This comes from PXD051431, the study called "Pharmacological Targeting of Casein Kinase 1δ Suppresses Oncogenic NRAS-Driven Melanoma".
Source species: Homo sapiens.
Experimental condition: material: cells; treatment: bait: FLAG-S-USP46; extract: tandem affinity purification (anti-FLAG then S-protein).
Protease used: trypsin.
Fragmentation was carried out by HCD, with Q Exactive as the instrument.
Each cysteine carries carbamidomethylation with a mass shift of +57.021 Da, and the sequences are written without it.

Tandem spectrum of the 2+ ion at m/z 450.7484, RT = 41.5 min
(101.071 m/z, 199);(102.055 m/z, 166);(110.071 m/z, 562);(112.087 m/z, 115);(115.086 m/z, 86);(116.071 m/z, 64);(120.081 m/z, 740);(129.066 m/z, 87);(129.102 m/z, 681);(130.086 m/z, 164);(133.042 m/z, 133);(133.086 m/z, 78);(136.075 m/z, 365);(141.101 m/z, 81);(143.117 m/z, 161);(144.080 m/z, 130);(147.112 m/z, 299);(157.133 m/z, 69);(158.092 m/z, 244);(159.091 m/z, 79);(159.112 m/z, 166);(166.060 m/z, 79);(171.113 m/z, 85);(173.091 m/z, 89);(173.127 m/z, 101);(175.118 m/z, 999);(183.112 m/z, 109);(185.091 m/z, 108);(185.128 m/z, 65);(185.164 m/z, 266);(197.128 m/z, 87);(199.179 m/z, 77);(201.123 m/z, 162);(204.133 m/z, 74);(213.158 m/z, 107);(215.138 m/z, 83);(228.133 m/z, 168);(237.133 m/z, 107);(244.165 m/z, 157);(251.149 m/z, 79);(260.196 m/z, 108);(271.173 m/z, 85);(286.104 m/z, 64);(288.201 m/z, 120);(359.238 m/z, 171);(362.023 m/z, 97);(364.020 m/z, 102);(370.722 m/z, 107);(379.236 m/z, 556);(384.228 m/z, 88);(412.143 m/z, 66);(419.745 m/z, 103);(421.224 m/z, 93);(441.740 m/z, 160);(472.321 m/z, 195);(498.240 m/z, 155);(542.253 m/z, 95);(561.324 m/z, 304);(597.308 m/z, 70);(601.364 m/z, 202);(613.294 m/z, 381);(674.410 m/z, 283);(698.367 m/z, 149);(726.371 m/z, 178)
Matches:
1) [Formyl]-DRELALR | likely
Interpreted peaks: 175.118 (y1 +R); 288.201 (y2 +L); 359.238 (y3 +A); 472.321 (y4 +L); 601.364 (y5 +E); 379.236 (y6^2 +R); 542.253 (b4); 613.294 (b5 +A); 726.371 (b6 +L); 158.092 (y1-NH3); 271.173 (y2-NH3); 370.722 (y6-NH3^2); 412.143 (b3-NH3); 441.740 (precursor-H2O^2); 102.055 (imm. E); 112.087 (imm. R-NH3)